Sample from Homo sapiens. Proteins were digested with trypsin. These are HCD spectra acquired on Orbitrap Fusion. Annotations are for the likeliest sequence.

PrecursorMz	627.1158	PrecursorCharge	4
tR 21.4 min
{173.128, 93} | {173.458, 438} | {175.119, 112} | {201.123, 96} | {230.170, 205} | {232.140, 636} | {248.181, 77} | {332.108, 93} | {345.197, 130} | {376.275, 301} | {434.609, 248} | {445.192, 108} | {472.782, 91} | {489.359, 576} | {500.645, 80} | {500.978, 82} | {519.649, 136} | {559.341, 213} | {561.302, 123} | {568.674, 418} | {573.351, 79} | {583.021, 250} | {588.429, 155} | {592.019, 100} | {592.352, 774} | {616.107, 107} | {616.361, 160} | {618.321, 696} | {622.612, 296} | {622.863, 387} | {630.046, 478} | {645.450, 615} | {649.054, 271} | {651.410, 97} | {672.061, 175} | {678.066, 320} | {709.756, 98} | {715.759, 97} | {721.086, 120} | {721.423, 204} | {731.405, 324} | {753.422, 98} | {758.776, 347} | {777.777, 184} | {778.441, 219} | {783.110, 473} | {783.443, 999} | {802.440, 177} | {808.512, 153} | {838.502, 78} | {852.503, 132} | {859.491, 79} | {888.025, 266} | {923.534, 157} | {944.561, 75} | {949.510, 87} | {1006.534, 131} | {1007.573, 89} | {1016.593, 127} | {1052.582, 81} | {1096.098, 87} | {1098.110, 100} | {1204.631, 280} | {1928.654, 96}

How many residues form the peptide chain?
17 residues in total.

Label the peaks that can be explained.
175.119	y1 +R
232.140	y2 +G
561.302	y5 +SIE
618.321	y6 +G
731.405	y7 +L
802.440	y8 +A
949.510	y9 +F
1006.534	y10 +G
1204.631	y12 +PT
721.086	y16^3
345.197	b1 +(+229.16)-D
944.561	b4 +K(+229.16)QN
472.782	b4^2
651.410	b5^2 +K(+229.16)
434.609	b5^3
500.645	b7^3 +PT
519.649	b8^3 +G
852.503	b9^2 +F
568.674	b9^3
888.025	b10^2 +A
592.352	b10^3
630.046	b11^3 +L
649.054	b12^3 +G
1016.593	b13^2 +S
678.066	b13^3
715.759	b14^3 +I
758.776	b15^3 +E
777.777	b16^3 +G
622.612	prec-H2O^4
622.863	prec-NH3^4
173.128	internal SI-CO
201.123	internal SI
230.170	whole tag
500.978	b7^3 M+1
721.423	y16^3 M+1

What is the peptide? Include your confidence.
* (+229.16)-DK(+229.16)QNK(+229.16)PTGFALGSIEGR | 0.99

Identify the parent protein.
mRNA export factor RAE1 (RAE1, P78406), residues 223 to 239.

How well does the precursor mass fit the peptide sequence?
Referenced to the computed m/z of 627.1153, the error is +0.9 ppm.

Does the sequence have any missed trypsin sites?
1, after K2.

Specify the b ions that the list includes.
b1, b4, b5, b7, b8, b9, b10, b11, b12, b13, b14, b15 and b16.